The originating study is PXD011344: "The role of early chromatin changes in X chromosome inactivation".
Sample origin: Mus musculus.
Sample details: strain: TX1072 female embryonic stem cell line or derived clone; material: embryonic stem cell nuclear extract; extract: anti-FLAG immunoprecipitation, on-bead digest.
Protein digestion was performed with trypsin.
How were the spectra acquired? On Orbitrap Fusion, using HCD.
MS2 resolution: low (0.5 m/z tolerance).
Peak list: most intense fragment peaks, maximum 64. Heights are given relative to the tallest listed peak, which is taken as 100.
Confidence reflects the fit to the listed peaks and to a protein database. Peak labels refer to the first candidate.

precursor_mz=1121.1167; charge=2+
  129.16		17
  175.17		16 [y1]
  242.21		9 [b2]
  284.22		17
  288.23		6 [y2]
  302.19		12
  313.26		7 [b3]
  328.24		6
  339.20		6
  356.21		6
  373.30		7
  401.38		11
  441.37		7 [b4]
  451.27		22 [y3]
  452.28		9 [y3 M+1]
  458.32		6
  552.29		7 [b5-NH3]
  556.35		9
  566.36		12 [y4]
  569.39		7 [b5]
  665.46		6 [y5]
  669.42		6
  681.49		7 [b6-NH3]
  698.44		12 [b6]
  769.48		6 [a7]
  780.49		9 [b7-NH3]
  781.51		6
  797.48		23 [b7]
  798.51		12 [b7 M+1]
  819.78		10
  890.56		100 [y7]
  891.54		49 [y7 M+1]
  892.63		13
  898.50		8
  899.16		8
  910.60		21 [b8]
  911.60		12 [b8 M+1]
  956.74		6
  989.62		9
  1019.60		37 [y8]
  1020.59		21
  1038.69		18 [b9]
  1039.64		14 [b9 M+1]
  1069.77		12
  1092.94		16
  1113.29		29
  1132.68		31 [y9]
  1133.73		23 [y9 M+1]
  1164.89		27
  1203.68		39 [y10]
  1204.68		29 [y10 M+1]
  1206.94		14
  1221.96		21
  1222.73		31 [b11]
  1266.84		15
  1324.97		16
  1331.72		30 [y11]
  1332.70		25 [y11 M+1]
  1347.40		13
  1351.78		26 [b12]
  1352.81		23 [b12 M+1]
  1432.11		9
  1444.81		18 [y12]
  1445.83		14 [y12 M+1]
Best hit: LKAQQEVLQALEPQVDYLR (0.99)
Modifications: none
Chemical formula: C100H165N27O31
Share of listed intensity explained: 67%
Bonds covered: 16 of 18
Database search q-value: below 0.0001
Protein's organism: Mus musculus
Order not shown by the fragments: L1-K2, P13-Q14